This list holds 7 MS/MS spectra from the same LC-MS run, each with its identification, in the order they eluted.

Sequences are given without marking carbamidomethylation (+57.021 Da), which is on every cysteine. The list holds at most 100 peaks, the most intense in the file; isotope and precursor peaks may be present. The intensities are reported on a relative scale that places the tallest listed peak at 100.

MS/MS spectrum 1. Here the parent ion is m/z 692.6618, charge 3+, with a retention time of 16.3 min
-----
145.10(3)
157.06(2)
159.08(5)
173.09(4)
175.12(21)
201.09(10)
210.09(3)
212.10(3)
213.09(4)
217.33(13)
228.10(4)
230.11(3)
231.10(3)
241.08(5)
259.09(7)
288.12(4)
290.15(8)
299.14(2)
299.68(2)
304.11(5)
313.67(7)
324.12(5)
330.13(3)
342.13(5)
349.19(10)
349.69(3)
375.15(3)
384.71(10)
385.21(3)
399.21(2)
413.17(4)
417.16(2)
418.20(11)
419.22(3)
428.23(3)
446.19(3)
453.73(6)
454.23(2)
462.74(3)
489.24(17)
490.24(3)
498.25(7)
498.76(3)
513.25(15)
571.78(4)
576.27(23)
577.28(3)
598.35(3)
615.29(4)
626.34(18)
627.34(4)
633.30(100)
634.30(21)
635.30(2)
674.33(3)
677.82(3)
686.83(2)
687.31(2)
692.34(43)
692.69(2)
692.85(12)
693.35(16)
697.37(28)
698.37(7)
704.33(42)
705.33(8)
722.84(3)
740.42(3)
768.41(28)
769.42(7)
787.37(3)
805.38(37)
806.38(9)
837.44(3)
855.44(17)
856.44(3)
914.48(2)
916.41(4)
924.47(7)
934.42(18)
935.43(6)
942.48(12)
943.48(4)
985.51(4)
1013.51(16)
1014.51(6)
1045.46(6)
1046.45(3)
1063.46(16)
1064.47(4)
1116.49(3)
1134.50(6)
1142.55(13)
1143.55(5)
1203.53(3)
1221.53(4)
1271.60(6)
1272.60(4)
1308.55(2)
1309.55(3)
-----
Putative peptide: RAGNNLAASSAEETAGSAQDR - high, 99%
Peak identities: 175.12 [y1], 290.15 [y2], 418.20 [y3], 489.24 [y4], 576.27 [y5], 633.30 [y6], 704.33 [y7], 805.38 [y8], 934.42 [y9], 1063.46 [y10], 1134.50 [y11], 1221.53 [y12], 399.21 [b4], 513.25 [b5], 626.34 [b6], 313.67 [b6(2+)], 697.37 [b7], 349.19 [b7(2+)], 768.41 [b8], 384.71 [b8(2+)], 855.44 [b9], 428.23 [b9(2+)], 942.48 [b10], 1013.51 [b11], 1142.55 [b12], 571.78 [b12(2+)], 1271.60 [b13], 686.83 [b14(2+)], 615.29 [y6-H2O], 687.31 [y7-NH3], 787.37 [y8-H2O], 916.41 [y9-H2O], 1045.46 [y10-H2O], 1046.45 [y10-NH3], 1116.49 [y11-H2O], 1203.53 [y12-H2O], 837.44 [b9-H2O], 419.22 [b9-H2O(2+)], 924.47 [b10-H2O], 462.74 [b10-H2O(2+)], 498.25 [b11-H2O(2+)], 677.82 [b14-H2O(2+)], 914.48 [a10], 985.51 [a11], 145.10 [TA-CO internal], 159.08 [AS internal], 173.09 [TA internal], 201.09 [AE internal], 212.10 [AAS-H2O internal], 213.09 [ET-H2O internal], 230.11 [AAS internal], 231.10 [ET internal], 241.08 [EE-H2O internal], 259.09 [EE internal], 288.12 [SAE internal], 330.13 [AEE internal], 375.15 [SSAE internal], 417.16 [SAEE internal], 349.69 [b7(2+)+i], 385.21 [b8(2+)+i], 490.24 [y4+i], 498.76 [b11-H2O(2+)+i], 577.28 [y5+i], 627.34 [b6+i], 634.30 [y6+i], 635.30 [y6+2i], 698.37 [b7+i], 705.33 [y7+i], 769.42 [b8+i], 806.38 [y8+i], 856.44 [b9+i], 935.43 [y9+i], 943.48 [b10+i], 1014.51 [b11+i], 1064.47 [y10+i], 1272.60 [b13+i]

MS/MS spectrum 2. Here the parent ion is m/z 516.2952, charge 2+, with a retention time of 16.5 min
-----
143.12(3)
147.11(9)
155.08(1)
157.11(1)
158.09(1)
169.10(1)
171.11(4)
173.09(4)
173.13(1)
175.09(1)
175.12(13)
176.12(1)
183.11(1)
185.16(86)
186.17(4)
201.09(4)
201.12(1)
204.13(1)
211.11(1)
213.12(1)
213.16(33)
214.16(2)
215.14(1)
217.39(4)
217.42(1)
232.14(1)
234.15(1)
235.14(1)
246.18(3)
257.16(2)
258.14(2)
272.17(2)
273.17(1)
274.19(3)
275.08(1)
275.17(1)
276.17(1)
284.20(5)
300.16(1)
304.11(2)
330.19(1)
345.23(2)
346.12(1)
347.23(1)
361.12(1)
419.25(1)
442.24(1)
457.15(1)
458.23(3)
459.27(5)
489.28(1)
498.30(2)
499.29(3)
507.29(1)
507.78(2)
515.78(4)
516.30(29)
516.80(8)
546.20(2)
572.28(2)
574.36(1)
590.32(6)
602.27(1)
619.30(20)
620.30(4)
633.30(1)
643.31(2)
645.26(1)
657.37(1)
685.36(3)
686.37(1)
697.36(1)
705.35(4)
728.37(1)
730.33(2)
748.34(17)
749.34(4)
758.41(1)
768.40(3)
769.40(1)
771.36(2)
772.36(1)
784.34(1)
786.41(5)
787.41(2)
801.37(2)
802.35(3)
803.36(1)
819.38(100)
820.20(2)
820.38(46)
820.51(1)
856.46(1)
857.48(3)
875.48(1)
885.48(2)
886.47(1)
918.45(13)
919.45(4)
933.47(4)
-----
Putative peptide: RSVDGGLTVK - fairly high, 90%
Peak identities: 147.11 [y1], 246.18 [y2], 347.23 [y3], 574.36 [y6], 875.48 [y9], 458.23 [b4], 572.28 [b6], 685.36 [b7], 786.41 [b8], 885.48 [b9], 857.48 [y9-H2O], 768.40 [b8-H2O], 657.37 [a7], 507.29 [prec-H2O(2+)], 507.78 [prec-NH3(2+)], 516.30 [prec(2+)], 516.80 [prec(2+)+i], 769.40 [b8-H2O+i], 787.41 [b8+i]
Another precursor seems to contribute: IVAECNAVR [z=2] - 175.12 [y1], 213.16 [b2], 274.19 [y2], 284.20 [b3], 345.23 [y3], 459.27 [y4], 619.30 [y5], 748.34 [y6], 819.38 [y7], 918.45 [y8]

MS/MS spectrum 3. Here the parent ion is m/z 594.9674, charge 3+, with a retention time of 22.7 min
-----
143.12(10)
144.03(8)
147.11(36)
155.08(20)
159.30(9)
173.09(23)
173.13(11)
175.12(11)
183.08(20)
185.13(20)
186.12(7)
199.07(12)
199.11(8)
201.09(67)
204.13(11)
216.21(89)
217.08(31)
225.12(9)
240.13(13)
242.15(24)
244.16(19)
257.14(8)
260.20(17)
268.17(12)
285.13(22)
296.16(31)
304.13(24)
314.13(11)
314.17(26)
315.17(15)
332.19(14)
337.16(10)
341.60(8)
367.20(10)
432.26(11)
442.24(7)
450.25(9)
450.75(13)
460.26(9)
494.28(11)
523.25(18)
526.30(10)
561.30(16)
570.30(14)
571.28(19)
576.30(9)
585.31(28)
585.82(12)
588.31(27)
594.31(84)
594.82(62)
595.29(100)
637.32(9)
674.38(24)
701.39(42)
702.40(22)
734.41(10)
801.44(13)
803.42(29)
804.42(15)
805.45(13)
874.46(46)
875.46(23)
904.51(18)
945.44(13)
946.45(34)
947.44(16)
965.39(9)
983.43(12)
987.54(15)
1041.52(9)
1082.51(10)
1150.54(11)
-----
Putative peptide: EKGPEPTDEVLQQQGK - high, 99%
Peak identities: 147.11 [y1], 204.13 [y2], 332.19 [y3], 460.26 [y4], 588.31 [y5], 701.39 [y6], 315.17 [b3], 983.43 [b9], 1082.51 [b10], 186.12 [y2-H2O], 571.28 [y5-NH3], 240.13 [b2-H2O], 523.25 [b5-H2O], 702.40 [y6+i]

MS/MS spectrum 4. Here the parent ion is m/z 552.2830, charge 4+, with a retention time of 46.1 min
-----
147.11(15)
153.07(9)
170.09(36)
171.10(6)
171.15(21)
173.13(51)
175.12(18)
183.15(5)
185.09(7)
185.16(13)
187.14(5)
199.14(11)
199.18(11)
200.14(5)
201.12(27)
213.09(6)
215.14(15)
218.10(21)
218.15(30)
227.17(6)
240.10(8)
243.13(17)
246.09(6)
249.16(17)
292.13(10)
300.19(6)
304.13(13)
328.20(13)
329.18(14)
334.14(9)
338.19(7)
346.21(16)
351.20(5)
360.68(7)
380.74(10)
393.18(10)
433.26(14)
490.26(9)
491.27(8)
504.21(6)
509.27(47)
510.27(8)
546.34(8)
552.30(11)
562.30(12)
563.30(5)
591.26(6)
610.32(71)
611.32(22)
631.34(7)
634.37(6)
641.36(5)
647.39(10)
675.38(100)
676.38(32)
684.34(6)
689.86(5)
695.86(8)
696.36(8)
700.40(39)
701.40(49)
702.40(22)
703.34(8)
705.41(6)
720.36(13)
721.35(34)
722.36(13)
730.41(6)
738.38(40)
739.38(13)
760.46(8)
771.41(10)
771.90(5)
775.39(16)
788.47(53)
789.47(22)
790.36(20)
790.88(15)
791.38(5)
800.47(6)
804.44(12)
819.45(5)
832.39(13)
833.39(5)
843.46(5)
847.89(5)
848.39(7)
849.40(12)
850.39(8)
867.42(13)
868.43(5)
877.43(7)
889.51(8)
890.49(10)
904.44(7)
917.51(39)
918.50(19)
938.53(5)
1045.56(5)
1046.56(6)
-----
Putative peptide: SIVVIDPDSGRELSPEEAHR - fairly high, 90%
Peak identities: 175.12 [y1], 684.34 [y12(2+)], 790.36 [y14(2+)], 847.89 [y15(2+)], 904.44 [y16(2+)], 201.12 [b2], 300.19 [b3], 173.13 [a2], 848.39 [y15(2+)+i]
Another precursor seems to contribute: LYRLELEQTYQAK [z=3] - 147.11 [y1], 218.15 [y2], 346.21 [y3], 433.26 [b3], 509.27 [y4], 546.34 [b4], 610.32 [y5], 675.38 [b5], 738.38 [y6], 788.47 [b6], 867.42 [y7], 917.51 [b7], 1045.56 [b8]

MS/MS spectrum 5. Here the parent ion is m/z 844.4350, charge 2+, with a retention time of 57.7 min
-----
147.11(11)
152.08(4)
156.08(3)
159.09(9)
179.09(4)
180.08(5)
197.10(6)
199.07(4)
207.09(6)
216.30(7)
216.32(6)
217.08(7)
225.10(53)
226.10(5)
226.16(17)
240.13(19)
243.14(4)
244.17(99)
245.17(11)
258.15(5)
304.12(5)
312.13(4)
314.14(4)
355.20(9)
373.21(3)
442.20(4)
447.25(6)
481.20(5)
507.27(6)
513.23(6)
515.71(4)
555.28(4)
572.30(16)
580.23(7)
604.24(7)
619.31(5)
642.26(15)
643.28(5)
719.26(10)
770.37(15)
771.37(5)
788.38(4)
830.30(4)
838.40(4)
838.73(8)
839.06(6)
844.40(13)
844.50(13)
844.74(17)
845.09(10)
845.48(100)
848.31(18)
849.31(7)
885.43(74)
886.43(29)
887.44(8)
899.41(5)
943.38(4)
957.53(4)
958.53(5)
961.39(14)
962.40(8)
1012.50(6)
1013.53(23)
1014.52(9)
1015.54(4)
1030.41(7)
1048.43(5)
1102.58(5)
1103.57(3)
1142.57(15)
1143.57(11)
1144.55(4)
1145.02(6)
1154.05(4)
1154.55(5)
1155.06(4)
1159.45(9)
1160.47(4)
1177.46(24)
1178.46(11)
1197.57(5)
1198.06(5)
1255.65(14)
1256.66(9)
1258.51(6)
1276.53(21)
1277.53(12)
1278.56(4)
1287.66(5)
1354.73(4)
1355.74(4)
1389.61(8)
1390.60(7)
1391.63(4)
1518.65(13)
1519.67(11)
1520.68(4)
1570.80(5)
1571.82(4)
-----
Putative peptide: ITWGQSQLQELQEK - fairly high, 90%
Peak identities: 147.11 [y1], 1102.58 [y9], 1287.66 [y11], 258.15 [y2-H2O], 159.09 [immonium W]

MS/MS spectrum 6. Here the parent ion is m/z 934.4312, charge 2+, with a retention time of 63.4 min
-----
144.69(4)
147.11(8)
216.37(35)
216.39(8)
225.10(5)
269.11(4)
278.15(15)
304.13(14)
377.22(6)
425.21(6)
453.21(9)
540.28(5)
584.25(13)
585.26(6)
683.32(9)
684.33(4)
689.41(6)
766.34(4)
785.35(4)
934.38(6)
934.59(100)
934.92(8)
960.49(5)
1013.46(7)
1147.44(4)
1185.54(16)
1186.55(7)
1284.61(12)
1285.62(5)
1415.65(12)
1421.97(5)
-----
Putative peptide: DLSHMVTAEESQYVMK - high, 99%
Peak identities: 147.11 [y1], 278.15 [y2], 377.22 [y3], 540.28 [y4], 1013.46 [y8], 1185.54 [y10], 1284.61 [y11], 1415.65 [y12], 453.21 [b4], 584.25 [b5], 683.32 [b6], 766.34 [b7-H2O], 425.21 [a4], 225.10 [SH internal], 269.11 [HM internal], 585.26 [b5+i], 1186.55 [y10+i], 1285.62 [y11+i]

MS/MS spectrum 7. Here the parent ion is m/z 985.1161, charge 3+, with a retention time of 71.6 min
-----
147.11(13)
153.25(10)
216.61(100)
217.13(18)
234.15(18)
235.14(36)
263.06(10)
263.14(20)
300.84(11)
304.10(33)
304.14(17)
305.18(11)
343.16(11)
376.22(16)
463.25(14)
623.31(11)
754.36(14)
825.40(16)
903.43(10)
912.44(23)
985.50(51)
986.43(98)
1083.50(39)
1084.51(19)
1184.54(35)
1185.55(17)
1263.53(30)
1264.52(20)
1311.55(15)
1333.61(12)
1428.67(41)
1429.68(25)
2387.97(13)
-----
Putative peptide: YVPGSASMGTTMAGVDPFTGNSAYQSAASK - fairly high, 90%
Peak identities: 147.11 [y1], 234.15 [y2], 305.18 [y3], 376.22 [y4], 463.25 [y5], 754.36 [y7], 825.40 [y8], 912.44 [y9], 1083.50 [y11], 1184.54 [y12], 1428.67 [y14], 263.14 [b2], 1311.55 [b14], 235.14 [a2], 1084.51 [y11+i], 1185.55 [y12+i], 1429.68 [y14+i]

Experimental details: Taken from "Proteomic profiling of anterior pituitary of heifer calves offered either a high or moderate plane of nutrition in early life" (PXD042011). The material is from Bos taurus. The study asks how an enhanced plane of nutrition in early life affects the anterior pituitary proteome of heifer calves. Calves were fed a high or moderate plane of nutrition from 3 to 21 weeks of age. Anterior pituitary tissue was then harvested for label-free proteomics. Protease used: trypsin. Note that the data were acquired on Q Exactive HF with HCD fragmentation.